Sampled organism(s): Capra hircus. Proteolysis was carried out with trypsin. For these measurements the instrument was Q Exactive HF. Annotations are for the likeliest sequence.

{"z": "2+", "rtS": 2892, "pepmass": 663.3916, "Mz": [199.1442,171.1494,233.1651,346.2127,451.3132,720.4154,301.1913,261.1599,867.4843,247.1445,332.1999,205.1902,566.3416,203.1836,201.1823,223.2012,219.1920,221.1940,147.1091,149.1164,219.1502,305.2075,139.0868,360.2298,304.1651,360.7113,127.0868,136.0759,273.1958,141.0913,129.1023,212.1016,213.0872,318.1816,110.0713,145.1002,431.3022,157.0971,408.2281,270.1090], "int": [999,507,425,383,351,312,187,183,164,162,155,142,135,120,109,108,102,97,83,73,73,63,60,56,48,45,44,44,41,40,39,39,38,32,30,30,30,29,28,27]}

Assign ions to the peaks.
451.3132: y1 +K[+304.2054] | 566.3416: y2 +D | 720.4154: y4 +GP | 360.7113: y4^2 | 867.4843: y5 +F | 199.1442: b2 +VV | 346.2127: b3 +F | 171.1494: a2 | 213.0872: PD internal | 219.1502: VF-CO internal | 233.1651: FI-CO internal | 247.1445: VF internal | 261.1599: FI internal | 270.1090: GPD internal | 318.1816: IFG internal | 408.2281: FIF internal

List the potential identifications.
VVFIFGPDK[+304.2054]
Conf.: 99%

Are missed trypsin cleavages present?
Zero.

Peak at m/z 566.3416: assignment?
m/z 566.3416 is labelled y2, which refers to the last 2 residues (DK), charge 1+.